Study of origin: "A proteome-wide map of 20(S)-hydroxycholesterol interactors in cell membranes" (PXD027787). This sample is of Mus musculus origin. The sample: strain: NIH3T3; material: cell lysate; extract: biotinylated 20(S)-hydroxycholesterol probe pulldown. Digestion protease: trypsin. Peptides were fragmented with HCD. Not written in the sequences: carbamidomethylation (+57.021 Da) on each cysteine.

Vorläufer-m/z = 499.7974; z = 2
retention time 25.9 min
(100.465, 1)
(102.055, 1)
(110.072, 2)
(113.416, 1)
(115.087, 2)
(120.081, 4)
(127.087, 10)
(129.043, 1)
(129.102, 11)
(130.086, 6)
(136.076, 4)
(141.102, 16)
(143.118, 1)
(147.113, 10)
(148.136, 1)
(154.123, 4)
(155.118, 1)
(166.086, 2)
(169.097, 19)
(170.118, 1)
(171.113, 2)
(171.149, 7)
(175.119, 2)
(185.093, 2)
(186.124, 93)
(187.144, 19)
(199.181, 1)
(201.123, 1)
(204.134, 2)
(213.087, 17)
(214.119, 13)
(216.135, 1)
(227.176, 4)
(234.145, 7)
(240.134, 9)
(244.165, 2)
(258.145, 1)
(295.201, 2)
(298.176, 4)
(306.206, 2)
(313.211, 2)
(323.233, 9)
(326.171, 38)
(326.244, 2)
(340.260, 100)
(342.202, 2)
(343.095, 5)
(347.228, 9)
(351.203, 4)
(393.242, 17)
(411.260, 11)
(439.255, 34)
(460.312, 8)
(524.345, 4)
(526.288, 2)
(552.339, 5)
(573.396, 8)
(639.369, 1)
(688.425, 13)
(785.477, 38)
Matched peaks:
y1 +K	147.113
y2 +S	234.145
y3 +I	347.228
y4 +I	460.312
y5 +I	573.396
y6 +D	688.425
y7 +P	785.477
y7++	393.242
b2 +NV	214.119
y1-H2O	129.102
y1-NH3	130.086
y2-H2O	216.135
a2	186.124
int. PDI	326.171
int. III	340.260
int. DII	342.202
int. PDII	439.255
int. PDIII	552.339
int. PDIIIS	639.369
Candidate peptides: {"NVPDIIISK": "confident"}
Modified residues: none
Chemical formula: C45H79N11O14
Calculated monoisotopic mass: 997.5808 Da
Intensity explained: 68%
Backbone bonds with an ion: 7 of 8
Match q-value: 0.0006
Observed mass: 997.580 Da
Order not shown by the fragments: N1-V2